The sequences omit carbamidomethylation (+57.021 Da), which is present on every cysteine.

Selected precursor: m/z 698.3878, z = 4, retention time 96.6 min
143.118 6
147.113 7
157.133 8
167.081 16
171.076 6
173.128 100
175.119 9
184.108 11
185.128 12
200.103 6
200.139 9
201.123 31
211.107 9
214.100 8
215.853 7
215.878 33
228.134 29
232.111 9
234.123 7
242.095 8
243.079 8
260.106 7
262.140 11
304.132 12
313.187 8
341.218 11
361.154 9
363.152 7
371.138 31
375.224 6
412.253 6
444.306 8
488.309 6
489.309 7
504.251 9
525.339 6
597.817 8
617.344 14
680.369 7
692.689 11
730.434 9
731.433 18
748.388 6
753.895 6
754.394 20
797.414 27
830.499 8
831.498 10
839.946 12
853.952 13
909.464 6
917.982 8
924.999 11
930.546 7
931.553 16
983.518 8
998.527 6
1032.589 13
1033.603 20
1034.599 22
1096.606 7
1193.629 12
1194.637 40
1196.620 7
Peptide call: VQLAIAQAFGISASSLHLTKPTFFSR
Confidence in the match: good
Mods: none; Chemical formula: C129H204N34O35; Theoretical neutral mass: 2789.5228 Da; Precursor error: -0.3 ppm; Bonds covered: 12 of 25; Protein: 2-oxoglutarate and iron-dependent oxygenase domain-containing protein 3 (OGFOD3, A0A3Q1MLK8); Protein's organism: Bos taurus; Observed mass: 2789.522 Da; Residues the ladder does not order: V1-Q2, A6-A8, G10-I11, S12-L16, T19-K20, P21-S25
Labelled peaks: 228.134 (b2+) | 754.394 (y6+) | 617.344 (y10++) | 839.946 (y15++) | 924.999 (y17++) | 341.218 (b3+) | 200.139 (a2+) | 211.107 (b2-NH3+) | 175.119 (y1+) | 983.518 (y8+) | 1096.606 (y9+) | 412.253 (b4+) | 525.339 (b5+) | 998.527 (y18++)

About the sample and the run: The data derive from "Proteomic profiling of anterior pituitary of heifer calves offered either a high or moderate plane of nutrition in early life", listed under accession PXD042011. The sample was obtained from Bos taurus. Sample conditions: material: anterior pituitary; time: 21 weeks of age. Digestion of the proteins employed trypsin. Instrument = Q Exactive HF; fragmentation = HCD.